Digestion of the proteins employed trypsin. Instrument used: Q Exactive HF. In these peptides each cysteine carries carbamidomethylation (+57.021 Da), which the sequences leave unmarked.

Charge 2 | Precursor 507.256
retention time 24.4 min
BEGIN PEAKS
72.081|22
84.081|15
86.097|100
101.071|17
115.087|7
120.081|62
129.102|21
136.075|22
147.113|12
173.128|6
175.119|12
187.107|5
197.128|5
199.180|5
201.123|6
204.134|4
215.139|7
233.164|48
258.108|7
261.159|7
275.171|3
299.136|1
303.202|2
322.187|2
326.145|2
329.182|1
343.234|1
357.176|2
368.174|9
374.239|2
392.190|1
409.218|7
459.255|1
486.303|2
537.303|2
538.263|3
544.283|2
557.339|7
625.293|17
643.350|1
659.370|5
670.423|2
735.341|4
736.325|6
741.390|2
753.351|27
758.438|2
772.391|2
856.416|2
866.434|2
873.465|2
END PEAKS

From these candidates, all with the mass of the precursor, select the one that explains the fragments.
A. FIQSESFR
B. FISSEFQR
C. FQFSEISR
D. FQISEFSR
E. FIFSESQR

Answer: A, FIQSESFR. Matched b and y ions: 8 for A, 4 for B, 2 for C, 5 for D and 4 for E.

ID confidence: confident, 99%
Identified fragments:
* 86.097 = L/I immonium
* 101.071 = Q immonium
* 120.081 = F immonium
* 175.119 = y1
* 233.164 = a2
* 261.159 = b2
* 322.187 = y2
* 329.182 = internal IQS
* 368.174 = y6-H2O^2+
* 392.190 = y3-NH3
* 409.218 = y3
* 538.263 = y4
* 625.293 = y5
* 735.341 = y6-H2O
* 736.325 = y6-NH3
* 753.351 = y6
* 866.434 = y7